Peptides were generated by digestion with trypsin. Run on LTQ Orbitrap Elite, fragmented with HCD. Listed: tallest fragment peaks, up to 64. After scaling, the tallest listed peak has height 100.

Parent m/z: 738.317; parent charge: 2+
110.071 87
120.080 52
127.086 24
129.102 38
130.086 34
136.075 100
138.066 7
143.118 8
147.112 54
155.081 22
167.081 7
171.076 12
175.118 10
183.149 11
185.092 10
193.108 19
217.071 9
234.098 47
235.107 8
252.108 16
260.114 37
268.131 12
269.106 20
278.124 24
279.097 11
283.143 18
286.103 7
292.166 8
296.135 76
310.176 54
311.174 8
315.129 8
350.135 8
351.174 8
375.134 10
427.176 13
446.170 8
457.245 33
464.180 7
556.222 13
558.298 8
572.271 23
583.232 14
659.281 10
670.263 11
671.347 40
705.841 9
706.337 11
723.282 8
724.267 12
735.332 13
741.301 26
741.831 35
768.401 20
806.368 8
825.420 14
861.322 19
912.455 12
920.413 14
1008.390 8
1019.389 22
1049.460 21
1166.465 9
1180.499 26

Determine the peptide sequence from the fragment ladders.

The precursor's neutral mass is 1474.619 Da, given m/z 738.317 and charge 2+.

Starting from water plus a proton (19.018), the y series reads from the C-terminus:
y1 147.112: +128.094 = K
y2 310.176: +163.064 = Y
y3 457.245: +147.069 = F
y4 572.271: +115.026 = D
y5 735.332: +163.061 = Y
y6 806.368: +71.036 = A
y7 920.413: +114.045 = N
y8 1049.460: +129.047 = E
y9 1180.499: +131.039 = M
From the last y ion up to MH+: 295.13 = a gap that this step does not resolve

b ladder (N-terminus first), start = proton (1.007):
b? 296.135: +295.128 = a gap that this step does not resolve
b? 427.176: +131.041 = M
b? 556.222: +129.046 = E
b? 670.263: +114.041 = N
b? 741.301: +71.038 = A
b? 1019.389: +278.088 = a mass that would fit D + Y, or M + M(+15.99)
b? 1166.465: +147.076 = F
From the last b ion to the whole peptide (MH+ - H2O): 291.15 = a mass that would fit K + Y

These singly charged ions give only part of the sequence: [295.128 Da]MENAYDFYK.

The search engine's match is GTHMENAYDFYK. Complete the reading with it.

GTH accounts for the 295.128 gap (calc. 295.128).
The whole peptide comes to 1474.619 Da, against 1474.619 measured.

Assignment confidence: confident
Assigned peaks: Imm-H = 110.071, Imm-F = 120.080, y1-H2O = 129.102, y1-NH3 = 130.086, Imm-Y = 136.075, y1 = 147.112, internal-AY = 235.107, internal-HM = 269.106, b3-H2O = 278.124, internal-YD = 279.097, y2-H2O = 292.166, b3 = 296.135, y2 = 310.176, internal-ENA = 315.129, internal-AYD = 350.135, internal-MEN = 375.134, b4 = 427.176, internal-MENA = 446.170, y3 = 457.245, internal-NAYD = 464.180, b5 = 556.222, y4 = 572.271, y10²⁺ = 659.281, b6 = 670.263, b7-H2O = 723.282, b7-NH3 = 724.267, y5 = 735.332, b7 = 741.301, y6 = 806.368, y7 = 920.413, b9 = 1019.389, y8 = 1049.460, b10 = 1166.465, y9 = 1180.499